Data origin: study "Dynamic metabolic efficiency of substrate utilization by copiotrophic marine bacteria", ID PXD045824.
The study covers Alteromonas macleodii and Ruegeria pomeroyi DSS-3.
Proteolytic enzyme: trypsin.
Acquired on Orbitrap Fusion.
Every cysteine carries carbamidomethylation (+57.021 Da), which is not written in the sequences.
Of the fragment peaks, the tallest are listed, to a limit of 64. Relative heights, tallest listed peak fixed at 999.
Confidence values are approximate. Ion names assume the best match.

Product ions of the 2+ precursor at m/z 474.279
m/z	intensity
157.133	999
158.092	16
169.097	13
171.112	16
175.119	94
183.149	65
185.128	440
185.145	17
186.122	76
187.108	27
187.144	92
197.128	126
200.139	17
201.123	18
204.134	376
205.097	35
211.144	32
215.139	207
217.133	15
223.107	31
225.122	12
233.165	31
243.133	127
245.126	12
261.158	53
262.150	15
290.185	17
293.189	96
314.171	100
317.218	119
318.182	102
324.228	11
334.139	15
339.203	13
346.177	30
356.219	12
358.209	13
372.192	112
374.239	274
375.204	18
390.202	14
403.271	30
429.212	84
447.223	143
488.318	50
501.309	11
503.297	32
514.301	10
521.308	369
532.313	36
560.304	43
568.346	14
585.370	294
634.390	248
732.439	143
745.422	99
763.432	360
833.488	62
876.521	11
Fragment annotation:
y2: 204.134
y3: 317.218
y4: 374.239
y5: 521.308
y5²⁺: 261.158
y6: 634.390
y7: 763.432
y8: 876.521
b2: 185.128
b3: 314.171
y2-H2O: 186.122
y2-NH3: 187.108
y7-H2O: 745.422
a2: 157.133
GI internal: 171.112
FG internal: 205.097
LE-CO internal: 215.139
LE-H2O internal: 225.122
LE internal: 243.133
IFG internal: 318.182
LEI internal: 356.219
EIF-H2O internal: 372.192
FGIG internal: 375.204
EIF internal: 390.202
EIFG internal: 447.223
Assignment: ALEIFGIGK
Conf.: fairly high, 90%
Calculated mass: 946.5488 Da | Intensity explained: 73% | Measured neutral mass: 946.543 Da | Order not fixed by the main ion series: G8-K9